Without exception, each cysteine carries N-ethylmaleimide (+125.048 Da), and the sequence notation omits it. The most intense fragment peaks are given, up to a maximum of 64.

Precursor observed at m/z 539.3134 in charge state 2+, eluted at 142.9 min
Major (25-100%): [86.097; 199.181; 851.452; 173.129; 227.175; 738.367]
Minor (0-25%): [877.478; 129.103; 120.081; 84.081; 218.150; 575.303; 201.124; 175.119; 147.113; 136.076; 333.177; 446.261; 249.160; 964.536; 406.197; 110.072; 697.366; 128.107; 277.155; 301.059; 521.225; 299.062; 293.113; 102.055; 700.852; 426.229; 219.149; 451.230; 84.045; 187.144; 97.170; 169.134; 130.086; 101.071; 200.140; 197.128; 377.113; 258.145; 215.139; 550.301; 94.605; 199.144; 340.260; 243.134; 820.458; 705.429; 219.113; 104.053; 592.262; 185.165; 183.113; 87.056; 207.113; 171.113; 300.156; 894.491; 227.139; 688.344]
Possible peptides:
- LLIYELDAK - 99%
Chemical formula: C51H84N10O15; Precursor error: +0.4 ppm; Intensity explained: 73%; Cleavages seen: 8 of 8; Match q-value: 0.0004; Species: Drosophila melanogaster
Peaks accounted for:
86.097: L/I immonium
199.181: a2
851.452: y7
227.175: b2
738.367: y6
129.103: y1-H2O
84.081: K-NH3 immonium
218.150: y2
575.303: y5
201.124: y2-NH3
147.113: y1
136.076: Y immonium
333.177: y3
446.261: y4
249.160: int IY-CO
964.536: y8
406.197: int IYE
277.155: int IY
521.225: int YELD
293.113: int YE
102.055: E immonium
426.229: y7 2+
84.045: E-H2O immonium
130.086: y1-NH3
200.140: y2-H2O
215.139: int EL-CO
340.260: b3
243.134: int EL
300.156: int LDA

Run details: Sample organism: Drosophila melanogaster. Sample conditions: strain: S2R+; material: cells; genotype: control knockdown (lacZ dsRNA). Protease: trypsin. Recorded with HCD fragmentation (instrument: Q Exactive Plus).